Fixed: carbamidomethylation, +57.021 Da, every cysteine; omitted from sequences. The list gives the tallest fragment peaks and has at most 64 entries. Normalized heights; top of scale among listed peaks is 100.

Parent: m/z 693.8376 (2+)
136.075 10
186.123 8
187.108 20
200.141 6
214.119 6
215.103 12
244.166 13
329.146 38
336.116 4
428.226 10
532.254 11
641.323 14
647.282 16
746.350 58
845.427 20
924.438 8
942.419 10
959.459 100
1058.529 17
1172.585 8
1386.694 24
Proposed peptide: DVNVNVVDQCPK
Confidence: very high
Mods: only the fixed ones; Elemental formula: C57H95N17O21S; Precursor mass error: -0.2 ppm; Bonds covered: 8 of 11; Neutral mass: 1385.661 Da; Order taken from the database: D1-V2, Q9-C10, P11-K12
Explained peaks:
136.075 10 n/a
186.123 8 int. VN-CO
187.108 20 a2+
200.141 6 n/a
214.119 6 int. VN
215.103 12 b2+
244.166 13 y2+
329.146 38 b3+
336.116 4 n/a
428.226 10 n/a
532.254 11 y4+
641.323 14 b6+
647.282 16 y5+
746.350 58 y6+
845.427 20 y7+
924.438 8 n/a
942.419 10 n/a
959.459 100 y8+
1058.529 17 y9+
1172.585 8 y10+
1386.694 24 n/a

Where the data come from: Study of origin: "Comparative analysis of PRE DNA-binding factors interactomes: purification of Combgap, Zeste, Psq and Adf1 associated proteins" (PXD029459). The analysed material came from Drosophila melanogaster. S2 nuclear extract immunoprecipitated with antibody-coupled protein A Sepharose, SDS elution, TCA precipitation, SDC reduction/alkylation, trypsin digestion, SDB-RPS StageTip cleanup; nanoLC C18 reverse phase, Orbitrap Fusion Lumos, DDA with HCD. The protease used was trypsin. Instrument of acquisition: Orbitrap Fusion Lumos.